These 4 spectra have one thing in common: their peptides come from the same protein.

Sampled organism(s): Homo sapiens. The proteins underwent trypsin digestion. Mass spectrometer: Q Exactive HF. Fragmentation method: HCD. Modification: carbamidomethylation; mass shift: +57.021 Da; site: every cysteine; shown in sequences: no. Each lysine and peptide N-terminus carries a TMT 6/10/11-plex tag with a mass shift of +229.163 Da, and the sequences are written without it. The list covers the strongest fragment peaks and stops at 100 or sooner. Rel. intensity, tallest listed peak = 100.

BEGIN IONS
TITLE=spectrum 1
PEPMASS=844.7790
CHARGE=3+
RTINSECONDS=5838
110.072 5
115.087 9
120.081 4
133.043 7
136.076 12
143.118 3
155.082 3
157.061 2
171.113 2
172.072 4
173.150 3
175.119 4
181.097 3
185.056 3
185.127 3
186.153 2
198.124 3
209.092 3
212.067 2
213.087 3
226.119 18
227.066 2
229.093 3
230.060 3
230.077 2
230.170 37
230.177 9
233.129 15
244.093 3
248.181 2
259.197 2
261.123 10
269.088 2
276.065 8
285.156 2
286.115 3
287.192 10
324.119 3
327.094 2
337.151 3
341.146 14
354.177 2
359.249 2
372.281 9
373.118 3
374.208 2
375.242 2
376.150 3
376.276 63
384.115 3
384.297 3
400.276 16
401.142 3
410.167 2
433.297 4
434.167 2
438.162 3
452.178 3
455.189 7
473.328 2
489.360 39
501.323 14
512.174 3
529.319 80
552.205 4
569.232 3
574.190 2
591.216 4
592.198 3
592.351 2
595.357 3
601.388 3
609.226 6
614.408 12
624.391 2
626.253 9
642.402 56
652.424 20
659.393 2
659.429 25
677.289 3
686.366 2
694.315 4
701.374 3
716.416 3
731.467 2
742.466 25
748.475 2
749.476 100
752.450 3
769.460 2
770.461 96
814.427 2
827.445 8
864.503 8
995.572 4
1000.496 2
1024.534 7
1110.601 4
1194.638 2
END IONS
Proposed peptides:
1. GLELQPQDNNGLCDPYIK, probability 0.99
Assignments:
y(1): 376.276
y(2): 489.360
y(3): 652.424
y(4): 749.476
y(4)²⁺: 375.242
y(5): 864.503
y(6): 1024.534
y(8): 1194.638
b(1): 287.192
b(2): 400.276
b(3): 529.319
b(4): 642.402
b(5): 770.461
b(7): 995.572
b(8): 1110.601
y(1)-NH3: 359.249
y(4)-H2O: 731.467
b(4)-H2O: 624.391
b(5)-H2O: 752.450
a(1): 259.197
a(2): 372.281
a(3): 501.323
a(4): 614.408
a(5): 742.466
int(GL-CO): 143.118
int(GL): 171.113
int(NG): 172.072
int(QP-CO): 198.124
int(DP): 213.087
int(QP): 226.119
int(NN): 229.093
int(DN): 230.077
int(PY-CO): 233.129
int(QD): 244.093
int(PY): 261.123
int(CD): 276.065
int(NGL): 285.156
int(NNG): 286.115
int(PQD): 341.146
int(QPQ): 354.177
int(CDP): 373.118
int(PYI): 374.208
int(DPY): 376.150
int(DNNG): 401.142
int(PQDN): 455.189
int(PQDNN): 569.232
int(PQDNNG): 626.253
Imm-C(cam): 133.043
Imm-Y: 136.076
tag ion: 230.170

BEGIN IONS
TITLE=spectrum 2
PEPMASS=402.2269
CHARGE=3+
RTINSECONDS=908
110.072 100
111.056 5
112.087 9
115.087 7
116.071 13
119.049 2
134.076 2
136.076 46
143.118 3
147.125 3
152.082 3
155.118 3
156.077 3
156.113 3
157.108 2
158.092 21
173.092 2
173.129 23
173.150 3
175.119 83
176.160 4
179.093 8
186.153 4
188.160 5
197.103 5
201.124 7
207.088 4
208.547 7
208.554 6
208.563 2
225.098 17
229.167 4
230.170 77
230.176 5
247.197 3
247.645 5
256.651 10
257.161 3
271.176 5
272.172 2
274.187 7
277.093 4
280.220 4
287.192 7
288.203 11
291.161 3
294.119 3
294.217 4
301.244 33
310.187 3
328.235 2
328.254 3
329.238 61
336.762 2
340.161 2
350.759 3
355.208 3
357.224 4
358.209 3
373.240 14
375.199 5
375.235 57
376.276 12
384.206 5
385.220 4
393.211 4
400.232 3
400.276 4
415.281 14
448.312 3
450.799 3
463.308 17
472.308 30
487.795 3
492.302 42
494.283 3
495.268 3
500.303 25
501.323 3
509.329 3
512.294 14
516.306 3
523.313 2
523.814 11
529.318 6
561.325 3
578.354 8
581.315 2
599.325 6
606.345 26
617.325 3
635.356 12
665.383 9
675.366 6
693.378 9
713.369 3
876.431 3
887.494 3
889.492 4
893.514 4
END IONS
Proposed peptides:
1. VYNSHSLR, probability 0.99
Assignments:
y(1): 175.119
y(2): 288.203
y(3): 375.235
y(4): 512.294
y(4)²⁺: 256.651
y(5): 599.325
y(6): 713.369
y(7): 876.431
b(1): 329.238
b(2): 492.302
b(3): 606.345
b(4): 693.378
y(1)-H2O: 157.108
y(1)-NH3: 158.092
y(2)-NH3: 271.176
y(3)-H2O: 357.224
y(3)-NH3: 358.209
y(4)-H2O: 494.283
y(4)-NH3: 495.268
y(4)-H2O²⁺: 247.645
y(5)-H2O: 581.315
y(5)-H2O²⁺: 291.161
b(4)-H2O: 675.366
a(1): 301.244
a(3): 578.354
a(4): 665.383
int(SL-CO): 173.129
int(SH-CO): 197.103
int(SL): 201.124
int(SH-H2O): 207.088
int(SH): 225.098
Imm-H: 110.072
Imm-R-NH3: 112.087
Imm-Y: 136.076
tag ion: 230.170

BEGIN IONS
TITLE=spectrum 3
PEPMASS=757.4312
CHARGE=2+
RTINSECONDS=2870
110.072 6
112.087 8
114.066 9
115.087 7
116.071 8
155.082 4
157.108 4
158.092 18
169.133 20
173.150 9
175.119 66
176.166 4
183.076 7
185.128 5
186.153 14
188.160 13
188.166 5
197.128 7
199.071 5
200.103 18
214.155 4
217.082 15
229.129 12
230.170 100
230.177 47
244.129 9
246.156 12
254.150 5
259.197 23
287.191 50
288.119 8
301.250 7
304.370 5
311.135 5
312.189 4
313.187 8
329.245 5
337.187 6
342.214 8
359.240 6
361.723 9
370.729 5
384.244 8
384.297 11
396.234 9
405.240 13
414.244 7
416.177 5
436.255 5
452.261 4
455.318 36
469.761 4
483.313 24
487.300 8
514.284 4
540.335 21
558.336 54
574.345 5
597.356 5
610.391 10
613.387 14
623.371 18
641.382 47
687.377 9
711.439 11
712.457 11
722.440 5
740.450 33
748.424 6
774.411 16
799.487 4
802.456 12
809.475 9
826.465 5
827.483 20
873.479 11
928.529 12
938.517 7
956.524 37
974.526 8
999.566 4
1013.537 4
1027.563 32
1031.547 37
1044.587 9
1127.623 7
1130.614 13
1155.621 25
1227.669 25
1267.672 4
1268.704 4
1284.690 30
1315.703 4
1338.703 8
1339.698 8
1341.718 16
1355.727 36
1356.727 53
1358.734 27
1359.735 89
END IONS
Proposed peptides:
1. GPVGTVSEAQLAR, probability 0.99
Assignments:
y(1): 175.119
y(2): 246.156
y(3): 359.240
y(4): 487.300
y(5): 558.336
y(6): 687.377
y(7): 774.411
y(8): 873.479
y(9): 974.526
y(10): 1031.547
y(11): 1130.614
y(12): 1227.669
b(1): 287.191
b(2): 384.244
b(3): 483.313
b(4): 540.335
b(5): 641.382
b(6): 740.450
b(7): 827.483
b(8): 956.524
b(9): 1027.563
b(10): 1155.621
b(11): 1268.704
y(1)-H2O: 157.108
y(1)-NH3: 158.092
y(2)-NH3: 229.129
y(3)-NH3: 342.214
y(10)-H2O: 1013.537
b(5)-H2O: 623.371
b(6)-H2O: 722.440
b(7)-H2O: 809.475
b(8)-H2O: 938.517
a(1): 259.197
a(3): 455.318
a(5): 613.387
a(6): 712.457
a(7): 799.487
a(8): 928.529
a(9): 999.566
a(10): 1127.623
prec-H2O²⁺: 748.424
int(PV-CO): 169.133
int(LA): 185.128
int(PV): 197.128
int(SE-H2O): 199.071
int(AQ): 200.103
int(SE): 217.082
int(PVG): 254.150
int(SEA): 288.119
int(AQL): 313.187
int(SEAQ): 416.177
Imm-R-NH3: 112.087
tag ion: 230.170

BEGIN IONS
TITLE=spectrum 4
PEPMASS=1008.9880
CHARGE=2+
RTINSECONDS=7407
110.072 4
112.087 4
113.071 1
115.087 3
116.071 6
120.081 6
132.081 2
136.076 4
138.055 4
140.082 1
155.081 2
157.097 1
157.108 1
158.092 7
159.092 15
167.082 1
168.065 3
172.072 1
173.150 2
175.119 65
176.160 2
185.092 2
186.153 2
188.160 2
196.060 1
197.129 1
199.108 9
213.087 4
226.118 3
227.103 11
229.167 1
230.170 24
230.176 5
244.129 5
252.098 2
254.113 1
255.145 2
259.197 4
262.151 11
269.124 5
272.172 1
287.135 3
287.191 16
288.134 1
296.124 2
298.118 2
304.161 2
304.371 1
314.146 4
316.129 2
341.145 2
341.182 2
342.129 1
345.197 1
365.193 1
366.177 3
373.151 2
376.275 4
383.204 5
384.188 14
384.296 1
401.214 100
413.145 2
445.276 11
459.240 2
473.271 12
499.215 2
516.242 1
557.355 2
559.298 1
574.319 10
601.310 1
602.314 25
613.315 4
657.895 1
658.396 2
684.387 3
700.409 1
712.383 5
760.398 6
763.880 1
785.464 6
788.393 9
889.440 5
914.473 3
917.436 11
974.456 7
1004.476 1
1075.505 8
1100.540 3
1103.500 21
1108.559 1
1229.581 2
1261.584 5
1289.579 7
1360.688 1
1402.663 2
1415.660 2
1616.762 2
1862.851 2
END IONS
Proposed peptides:
1. GWEWEGEWIVDPER, probability 0.99
Assignments:
y(1): 175.119
y(2): 304.161
y(3): 401.214
y(4): 516.242
y(7): 914.473
y(9): 1100.540
y(10): 1229.581
y(11): 1415.660
b(1): 287.191
b(2): 473.271
b(3): 602.314
b(4): 788.393
b(5): 917.436
b(6): 974.456
b(7): 1103.500
b(8): 1289.579
b(9): 1402.663
b(11): 1616.762
y(1)-H2O: 157.108
y(1)-NH3: 158.092
y(2)-NH3: 287.135
y(3)-H2O: 383.204
y(3)-NH3: 384.188
y(4)-NH3: 499.215
a(1): 259.197
a(2): 445.276
a(3): 574.319
a(4): 760.398
a(5): 889.440
a(7): 1075.505
a(8): 1261.584
int(DP-CO): 185.092
int(PE-CO): 199.108
int(DP): 213.087
int(PE): 227.103
int(WE-CO): 288.134
int(WE-H2O): 298.118
int(WE): 316.129
int(DPE): 342.129
int(WEG): 373.151
Imm-R-NH3: 112.087
Imm-W: 159.092
tag ion: 230.170

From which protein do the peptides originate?
Myoferlin (MYOF, Q9NZM1).